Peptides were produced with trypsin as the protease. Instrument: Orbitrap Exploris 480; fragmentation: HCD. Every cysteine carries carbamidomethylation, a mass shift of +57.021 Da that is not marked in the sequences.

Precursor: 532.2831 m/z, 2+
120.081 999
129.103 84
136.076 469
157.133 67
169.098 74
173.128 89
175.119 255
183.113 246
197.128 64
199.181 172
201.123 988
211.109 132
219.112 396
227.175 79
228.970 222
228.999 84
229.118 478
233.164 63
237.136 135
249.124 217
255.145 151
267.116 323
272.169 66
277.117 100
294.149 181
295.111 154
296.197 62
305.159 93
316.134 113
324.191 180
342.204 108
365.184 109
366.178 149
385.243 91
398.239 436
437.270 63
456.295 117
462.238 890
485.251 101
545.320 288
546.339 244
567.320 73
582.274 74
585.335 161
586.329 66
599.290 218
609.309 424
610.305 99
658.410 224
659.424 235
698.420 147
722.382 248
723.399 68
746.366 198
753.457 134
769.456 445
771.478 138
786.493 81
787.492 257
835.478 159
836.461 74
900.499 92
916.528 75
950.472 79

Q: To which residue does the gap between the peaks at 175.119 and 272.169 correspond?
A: The gap equals 97.050 and corresponds to proline (P), which has a residue mass of 97.053.

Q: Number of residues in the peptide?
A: It contains 9 residues.

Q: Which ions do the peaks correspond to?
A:
| m/z | ion |
|---|---|
| 136.076 | imm. Y |
| 175.119 | y1 |
| 255.145 | y2-NH3 |
| 267.116 | a2 |
| 272.169 | y2 |
| 295.111 | b2 |
| 456.295 | y4 |
| 567.320 | y5-H2O |
| 585.335 | y5 |
| 698.420 | y6 |
| 769.456 | y7 |
| 900.499 | y8 |

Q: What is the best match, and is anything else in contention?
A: YMALELAPR (very high)

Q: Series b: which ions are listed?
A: b2.

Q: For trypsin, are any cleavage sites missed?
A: No missed cleavages.

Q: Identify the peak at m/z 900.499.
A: The ion y8 gives the peak at m/z 900.499; it corresponds to the last 8 residues (MALELAPR), charge 1+.

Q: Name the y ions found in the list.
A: y1, y2, y4, y5, y6, y7 and y8.